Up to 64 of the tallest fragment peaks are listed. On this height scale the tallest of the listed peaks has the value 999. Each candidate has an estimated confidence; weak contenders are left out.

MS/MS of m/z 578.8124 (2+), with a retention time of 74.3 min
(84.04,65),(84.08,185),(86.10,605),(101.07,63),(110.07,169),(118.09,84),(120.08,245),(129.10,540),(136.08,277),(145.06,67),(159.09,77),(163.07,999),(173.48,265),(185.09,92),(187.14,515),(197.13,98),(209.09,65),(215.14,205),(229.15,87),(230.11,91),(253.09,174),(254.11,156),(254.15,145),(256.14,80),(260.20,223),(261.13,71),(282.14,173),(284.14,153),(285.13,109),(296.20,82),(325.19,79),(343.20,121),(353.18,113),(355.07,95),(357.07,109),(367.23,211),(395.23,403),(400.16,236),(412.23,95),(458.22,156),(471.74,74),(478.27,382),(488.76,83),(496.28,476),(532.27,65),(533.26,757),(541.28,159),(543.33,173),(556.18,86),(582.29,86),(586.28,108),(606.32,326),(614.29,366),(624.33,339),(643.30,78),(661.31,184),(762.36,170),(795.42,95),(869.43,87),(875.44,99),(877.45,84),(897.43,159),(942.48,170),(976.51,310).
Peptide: TLFHDPWKL
ID confidence: 0.99
Modified residues: none | Mass error: +2.2 ppm | Bonds covered: 4 of 8 | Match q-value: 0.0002 | Source protein: Methyl-CpG-binding domain protein 4 (MBD4, O95243) | Organism: Homo sapiens | Measured neutral mass: 1155.610 Da | Order taken from the database: T1-L2, H4-D5, P6-W7, K8-L9
Peak identities: 84.08 K-NH3 immonium, 86.10 L/I immonium, 110.07 H immonium, 120.08 F immonium, 159.09 W immonium, 187.14 a2, 197.13 b2-H2O, 215.14 b2, 260.20 y2, 400.16 internal FHD, 412.23 internal PWK, 471.74 y7++, 543.33 y4, 614.29 b5, 795.42 y6, 869.43 a7, 897.43 b7, 942.48 y7

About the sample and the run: Source species: Homo sapiens. Digestion enzyme: none used. The peptide ions were fragmented by HCD; the mass spectrometer was Orbitrap Fusion.